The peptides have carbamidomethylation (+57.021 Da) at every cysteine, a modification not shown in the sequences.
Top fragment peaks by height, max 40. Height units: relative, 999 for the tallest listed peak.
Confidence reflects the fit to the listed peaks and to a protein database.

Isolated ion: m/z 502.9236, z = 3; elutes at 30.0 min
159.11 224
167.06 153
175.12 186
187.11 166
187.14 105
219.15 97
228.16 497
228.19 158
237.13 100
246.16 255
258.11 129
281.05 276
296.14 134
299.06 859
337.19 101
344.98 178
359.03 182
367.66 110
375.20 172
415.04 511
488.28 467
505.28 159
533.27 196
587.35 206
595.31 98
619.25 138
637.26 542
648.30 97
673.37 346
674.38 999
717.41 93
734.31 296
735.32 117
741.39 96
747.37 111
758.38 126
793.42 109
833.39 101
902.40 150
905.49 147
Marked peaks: y_1 +R = 175.12, y_2 +A = 246.16, y_3 +E = 375.20, y_4 +L = 488.28, y_5 +V = 587.35, y_6 +S = 674.38, b_3 +ASH = 296.14, b_6 +PED = 637.26, b_7 +P = 734.31, b_7²⁺ = 367.66, b_8 +V = 833.39, b_6-H2O = 619.25, b_9-H2O = 902.40, int. VS-CO = 159.11, int. VS = 187.11
Candidate peptides: {"ASHPEDPVSVLEAR": "near certain, 99%"}
Theoretical neutral mass: 1505.7474 Da | Share of listed intensity explained: 45% | Bond coverage: 9 of 13 | Source protein: Dipeptidyl peptidase 2 (DPP7, F6YP32) | Protein's organism: Equus caballus | Residues whose order the peaks leave open: A1-H3, P4-D6

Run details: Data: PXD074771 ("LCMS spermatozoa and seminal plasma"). The sample is from Equus caballus. Sample details: material: spermatozoa (semen pellet). Digest: trypsin. MS2 spectra: HCD, acquired on Q Exactive HF.